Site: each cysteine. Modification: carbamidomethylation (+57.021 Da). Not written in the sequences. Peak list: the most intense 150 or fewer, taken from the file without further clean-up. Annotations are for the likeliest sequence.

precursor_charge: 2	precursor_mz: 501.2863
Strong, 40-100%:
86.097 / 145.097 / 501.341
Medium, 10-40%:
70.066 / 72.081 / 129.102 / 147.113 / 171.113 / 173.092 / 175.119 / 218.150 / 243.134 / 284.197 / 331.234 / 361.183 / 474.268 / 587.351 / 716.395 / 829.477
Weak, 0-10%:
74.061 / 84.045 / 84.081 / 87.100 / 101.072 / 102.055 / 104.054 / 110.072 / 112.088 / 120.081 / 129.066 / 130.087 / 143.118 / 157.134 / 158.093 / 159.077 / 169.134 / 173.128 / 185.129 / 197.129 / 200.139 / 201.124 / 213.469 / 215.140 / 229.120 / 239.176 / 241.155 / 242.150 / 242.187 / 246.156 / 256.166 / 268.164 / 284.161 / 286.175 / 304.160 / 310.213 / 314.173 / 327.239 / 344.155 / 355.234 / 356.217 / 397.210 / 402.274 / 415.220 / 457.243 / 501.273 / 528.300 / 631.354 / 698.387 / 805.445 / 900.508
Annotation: y1 +R 175.119, y2 +E 304.160, y3 +G 361.183, y4 +L 474.268, y5 +I 587.351, y6 +E 716.395, y7 +L 829.477, y8 +A 900.508, b2 +TA 173.092, b3 +L 286.175, b4 +E 415.220, b5 +I 528.300, y1-NH3 158.093, y3-NH3 344.155, y4-NH3 457.243, y6-H2O 698.387, b3-H2O 268.164, b4-H2O 397.210, a1 74.061, a2 145.097, internal-LG-CO 143.118, internal-AL-CO 157.134, internal-LG 171.113, internal-AL 185.129, internal-LE-CO 215.140, internal-LE 243.134, internal-ILG 284.197, internal-ALE 314.173, internal-LEI 356.217, imm E-H2O 84.045, imm L/I 86.097, imm E 102.055, imm R-NH3 112.088, imm L/I iso1 87.100
Candidate peptides:
#1 TALEILGER (0.99)
Theoretical neutral mass: 1000.5553 Da | Bond coverage: 8 of 8 | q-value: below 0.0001 | Order not fixed by the main ion series: none

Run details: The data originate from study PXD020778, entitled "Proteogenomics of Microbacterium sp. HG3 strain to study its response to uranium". Biological source: Microbacterium sp. The sample: strain: HG3. Proteins were proteolysed with trypsin. Instrument | Q Exactive HF.